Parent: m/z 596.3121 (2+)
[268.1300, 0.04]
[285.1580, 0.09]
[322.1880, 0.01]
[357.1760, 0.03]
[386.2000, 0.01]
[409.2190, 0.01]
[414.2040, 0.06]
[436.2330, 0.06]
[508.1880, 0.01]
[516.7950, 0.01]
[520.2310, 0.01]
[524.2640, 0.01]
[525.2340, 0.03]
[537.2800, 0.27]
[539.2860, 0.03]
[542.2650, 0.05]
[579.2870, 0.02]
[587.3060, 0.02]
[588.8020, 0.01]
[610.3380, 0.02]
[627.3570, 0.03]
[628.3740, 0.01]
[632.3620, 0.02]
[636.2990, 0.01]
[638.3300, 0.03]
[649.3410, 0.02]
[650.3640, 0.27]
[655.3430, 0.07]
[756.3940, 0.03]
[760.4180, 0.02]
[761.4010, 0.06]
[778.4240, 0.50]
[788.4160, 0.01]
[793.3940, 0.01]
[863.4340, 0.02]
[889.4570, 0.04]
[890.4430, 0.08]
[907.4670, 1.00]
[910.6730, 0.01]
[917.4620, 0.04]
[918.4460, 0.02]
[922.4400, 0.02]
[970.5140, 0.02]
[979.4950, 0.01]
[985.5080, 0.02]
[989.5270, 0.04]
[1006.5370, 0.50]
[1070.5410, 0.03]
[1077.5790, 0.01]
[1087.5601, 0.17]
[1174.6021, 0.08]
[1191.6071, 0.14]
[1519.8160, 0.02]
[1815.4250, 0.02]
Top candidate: NAVEQITNFR
Probability correct: 99%
Other candidates: none
Intensity explained: 79%
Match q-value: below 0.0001
Source protein: NADH dehydrogenase 1 alpha subcomplex subunit 5 (AM587_10011165, W2G5D4)
Residues: 54-63
Protein's organism: Phytophthora nicotianae
Order not fixed by the main ion series: F9-R10
Fragment annotation:
y7	907.4670
y8	1006.5370
y6	778.4240
y5	650.3640
y4	537.2800
b3	285.1580
y7-NH3	890.4430
b6	655.3430
b4	414.2040
y3	436.2330
y6-NH3	761.4010
b5	542.2650
y7-H2O	889.4570
b3-NH3	268.1300
y9++	539.2860
internal VEQ	357.1760
b7	756.3940
b5-NH3	525.2340
y5-H2O	632.3620
y6-H2O	760.4180
p-H2O++	587.3060
y2	322.1880
y9	1077.5790

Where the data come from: This sample is of Phytophthora nicotianae origin. Experimental condition: material: zoospore flagella membrane fraction; time: zoospore stage; medium: V8 liquid medium, then 2% water agar for 7 days, zoospores released in water; extract: membrane-enriched (Mem-PER), SDS-PAGE gel band in-gel tryptic digest. Protease used: trypsin. The mass spectrometer was timsTOF Pro.